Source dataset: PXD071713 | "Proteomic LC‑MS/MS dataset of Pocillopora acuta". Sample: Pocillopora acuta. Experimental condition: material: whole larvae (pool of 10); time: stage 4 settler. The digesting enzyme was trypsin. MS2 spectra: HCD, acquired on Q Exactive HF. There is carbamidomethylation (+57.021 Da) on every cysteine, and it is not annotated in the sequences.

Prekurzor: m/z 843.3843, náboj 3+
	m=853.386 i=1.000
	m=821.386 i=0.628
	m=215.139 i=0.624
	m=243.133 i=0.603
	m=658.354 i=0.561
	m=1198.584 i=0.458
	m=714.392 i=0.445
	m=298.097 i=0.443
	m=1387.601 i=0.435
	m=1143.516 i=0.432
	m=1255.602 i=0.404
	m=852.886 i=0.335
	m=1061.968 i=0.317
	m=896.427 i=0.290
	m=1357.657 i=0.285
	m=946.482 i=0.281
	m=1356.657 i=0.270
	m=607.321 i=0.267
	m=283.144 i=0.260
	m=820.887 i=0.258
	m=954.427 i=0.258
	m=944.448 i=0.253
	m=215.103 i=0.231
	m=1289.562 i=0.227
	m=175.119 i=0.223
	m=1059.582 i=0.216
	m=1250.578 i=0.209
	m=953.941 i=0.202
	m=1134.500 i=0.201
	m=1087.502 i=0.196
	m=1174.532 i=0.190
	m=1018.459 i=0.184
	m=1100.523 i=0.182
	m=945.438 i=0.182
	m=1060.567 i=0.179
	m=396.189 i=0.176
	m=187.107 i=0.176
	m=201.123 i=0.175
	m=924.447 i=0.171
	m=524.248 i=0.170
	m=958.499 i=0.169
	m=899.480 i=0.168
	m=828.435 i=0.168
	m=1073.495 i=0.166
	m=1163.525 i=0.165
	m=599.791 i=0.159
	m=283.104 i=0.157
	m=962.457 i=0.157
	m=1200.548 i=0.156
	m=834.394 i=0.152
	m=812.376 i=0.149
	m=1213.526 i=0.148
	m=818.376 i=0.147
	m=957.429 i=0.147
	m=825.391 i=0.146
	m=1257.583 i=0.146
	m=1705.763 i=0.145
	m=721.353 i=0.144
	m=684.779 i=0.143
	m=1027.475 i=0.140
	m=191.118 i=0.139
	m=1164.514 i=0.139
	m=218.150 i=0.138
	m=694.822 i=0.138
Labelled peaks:
m/z 218.150: y2
m/z 658.354: y7
m/z 924.447: y9
m/z 1087.502: y10
m/z 1250.578: y11
m/z 818.376: y14++
m/z 896.427: y16++
m/z 953.941: y17++
m/z 1018.459: y18++
m/z 1061.968: y19++
m/z 1143.516: y20++
m/z 243.133: b2
m/z 201.123: y2-NH3
m/z 945.438: y17-NH3++
m/z 1134.500: y20-H2O++
m/z 215.139: a2
Candidate sequences:
1) LEYSEDGVTFHYYHEPGQSAAK [possible, 50%]
2) IEYSEDGVTFHYYHEPGQSAAK [possible, 50%]
Leucine and isoleucine cannot be told apart here.
Measured neutral mass: 2527.131 Da